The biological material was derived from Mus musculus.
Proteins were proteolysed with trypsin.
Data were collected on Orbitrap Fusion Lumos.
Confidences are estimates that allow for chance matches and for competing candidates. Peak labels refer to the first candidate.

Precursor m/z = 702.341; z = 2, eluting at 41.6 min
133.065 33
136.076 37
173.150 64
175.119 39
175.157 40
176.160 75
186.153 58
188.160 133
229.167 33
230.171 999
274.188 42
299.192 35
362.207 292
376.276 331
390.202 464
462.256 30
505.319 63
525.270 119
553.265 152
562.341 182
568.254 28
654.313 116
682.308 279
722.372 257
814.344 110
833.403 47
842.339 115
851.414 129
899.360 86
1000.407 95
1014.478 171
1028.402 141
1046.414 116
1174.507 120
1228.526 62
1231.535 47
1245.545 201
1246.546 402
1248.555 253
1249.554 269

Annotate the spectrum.
376.276 y1
505.319 y2
562.341 y3
722.372 y4
851.414 y5
1014.478 y6
390.202 b1
553.265 b2
682.308 b3
842.339 b4
899.360 b5
1028.402 b6
833.403 y5-H2O
362.207 a1
525.270 a2
654.313 a3
814.344 a4
1000.407 a6
136.076 imm Y
230.171 tag ion

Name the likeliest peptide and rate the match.
  [TMT6plex]-C[Carbamidomethyl]YEC[Carbamidomethyl]GEK[TMT6plex] (confidence 99%)

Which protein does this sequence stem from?
Serine/arginine-rich splicing factor 7 (Srsf7, Q8BL97), residues 135 to 141.